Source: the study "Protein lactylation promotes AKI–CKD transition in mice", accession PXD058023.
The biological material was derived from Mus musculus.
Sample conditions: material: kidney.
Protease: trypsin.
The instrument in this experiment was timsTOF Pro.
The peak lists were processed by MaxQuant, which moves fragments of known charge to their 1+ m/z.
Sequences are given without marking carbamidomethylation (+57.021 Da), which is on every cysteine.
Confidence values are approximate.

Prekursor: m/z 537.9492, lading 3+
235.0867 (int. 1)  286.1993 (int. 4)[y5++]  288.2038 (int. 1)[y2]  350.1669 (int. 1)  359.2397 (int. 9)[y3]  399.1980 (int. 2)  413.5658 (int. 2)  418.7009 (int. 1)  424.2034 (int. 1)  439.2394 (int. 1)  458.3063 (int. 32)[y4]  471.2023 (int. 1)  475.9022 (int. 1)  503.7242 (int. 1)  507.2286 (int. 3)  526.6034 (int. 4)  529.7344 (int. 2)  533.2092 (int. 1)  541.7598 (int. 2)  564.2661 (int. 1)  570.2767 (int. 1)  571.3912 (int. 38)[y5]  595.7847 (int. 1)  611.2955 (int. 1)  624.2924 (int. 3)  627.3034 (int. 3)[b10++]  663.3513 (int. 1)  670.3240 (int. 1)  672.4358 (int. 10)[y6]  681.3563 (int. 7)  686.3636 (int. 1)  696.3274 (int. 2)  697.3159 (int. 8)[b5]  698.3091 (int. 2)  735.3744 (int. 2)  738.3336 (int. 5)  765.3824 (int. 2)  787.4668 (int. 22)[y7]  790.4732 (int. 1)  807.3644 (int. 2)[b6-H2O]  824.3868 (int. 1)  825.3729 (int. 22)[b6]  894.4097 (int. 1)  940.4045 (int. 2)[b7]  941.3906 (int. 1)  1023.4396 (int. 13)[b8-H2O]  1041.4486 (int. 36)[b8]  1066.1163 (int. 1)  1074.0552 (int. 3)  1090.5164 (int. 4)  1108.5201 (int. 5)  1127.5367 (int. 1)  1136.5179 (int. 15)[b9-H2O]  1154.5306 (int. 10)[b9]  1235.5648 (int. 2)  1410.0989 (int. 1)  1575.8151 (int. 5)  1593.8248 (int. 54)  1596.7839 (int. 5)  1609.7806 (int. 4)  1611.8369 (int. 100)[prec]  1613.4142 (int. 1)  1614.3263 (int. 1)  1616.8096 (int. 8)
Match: DTHEK(hib)QDTLVALR [90%]
Modified residues: hydroxyisobutyrylation on K5
Chemical formula: C68H114N20O25
Calculated monoisotopic mass: 1610.8264 Da
Mass error: -0.4 ppm
Matched intensity: 67%
Cleavages seen: 7 of 12
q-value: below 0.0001
Protein match: RUN and FYVE domain-containing protein 1 (Rufy1, Q8BIJ7)
Observed mass: 1610.826 Da